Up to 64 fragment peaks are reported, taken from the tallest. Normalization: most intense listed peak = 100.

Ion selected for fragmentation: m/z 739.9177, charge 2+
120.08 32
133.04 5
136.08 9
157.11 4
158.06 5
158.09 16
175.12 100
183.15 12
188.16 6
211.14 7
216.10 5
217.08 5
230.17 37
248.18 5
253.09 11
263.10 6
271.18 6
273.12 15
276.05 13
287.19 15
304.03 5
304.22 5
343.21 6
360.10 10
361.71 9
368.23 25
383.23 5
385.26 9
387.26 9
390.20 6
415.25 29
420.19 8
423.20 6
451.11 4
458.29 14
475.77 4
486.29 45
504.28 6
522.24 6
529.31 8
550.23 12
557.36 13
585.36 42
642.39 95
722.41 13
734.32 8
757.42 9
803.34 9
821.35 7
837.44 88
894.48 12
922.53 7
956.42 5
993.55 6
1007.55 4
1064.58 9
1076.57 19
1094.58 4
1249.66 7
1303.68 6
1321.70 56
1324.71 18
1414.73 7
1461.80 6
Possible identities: {"[+229.1629]-GQAVHDIGSPIR": "99%"}
Theoretical neutral mass: 1477.8204 Da | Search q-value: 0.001 | Observed mass: 1477.821 Da | Order not fixed by the main ion series: P10-I11
What each peak is: 157.11 is y1-H2O, 158.09 is y1-NH3, 175.12 is y1, 183.15 is internal PI-CO, 211.14 is internal PI, 230.17 is cleaved tag, 253.09 is internal HD, 271.18 is y2-NH3, 287.19 is b1, 368.23 is y3-NH3, 385.26 is y3, 387.26 is a2, 415.25 is b2, 423.20 is internal AVHD, 458.29 is a3, 475.77 is b7++, 486.29 is b3, 504.28 is b8++, 529.31 is y5, 557.36 is a4, 585.36 is b4, 642.39 is y6, 722.41 is b5, 757.42 is y7, 837.44 is b6, 894.48 is y8, 993.55 is y9, 1007.55 is b8, 1064.58 is y10, 1076.57 is b9-H2O, 1094.58 is b9

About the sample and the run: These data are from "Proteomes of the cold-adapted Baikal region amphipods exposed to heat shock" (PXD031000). Digested with trypsin. Instrument | Q Exactive. Multiply charged fragments may be listed at their singly charged m/z, since the data were charge-deconvoluted.